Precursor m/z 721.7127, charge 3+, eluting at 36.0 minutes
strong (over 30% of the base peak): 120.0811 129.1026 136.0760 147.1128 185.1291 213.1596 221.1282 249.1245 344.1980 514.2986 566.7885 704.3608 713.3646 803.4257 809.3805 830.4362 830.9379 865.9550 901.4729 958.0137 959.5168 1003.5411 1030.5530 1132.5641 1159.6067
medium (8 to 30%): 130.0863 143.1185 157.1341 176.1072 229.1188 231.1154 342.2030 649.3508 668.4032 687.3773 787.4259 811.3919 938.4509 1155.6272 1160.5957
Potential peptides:
  FTIAASFGNVHGVYK(cam)PGNVK 0.20
  FTIAASFGNVH(cam)GVYKPGNVK 0.20
Too few site-determining ions to place the modification firmly.
Marked peaks for the first candidate:
147.11	y1+
514.30	y5+
1155.63	y10+
830.44	y15++
865.96	y16++
901.47	y17++
958.01	y18++
249.12	b2+
129.10	y1-H2O+
130.09	y1-NH3+
231.12	b2-H2O+
344.20	b3-H2O+
221.13	a2+
120.08	F immonium
136.08	Y immonium
830.94	y15++ M+1

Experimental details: The peptides come from proteins digested with trypsin. Instrument: LTQ Orbitrap Elite (fragmentation by HCD).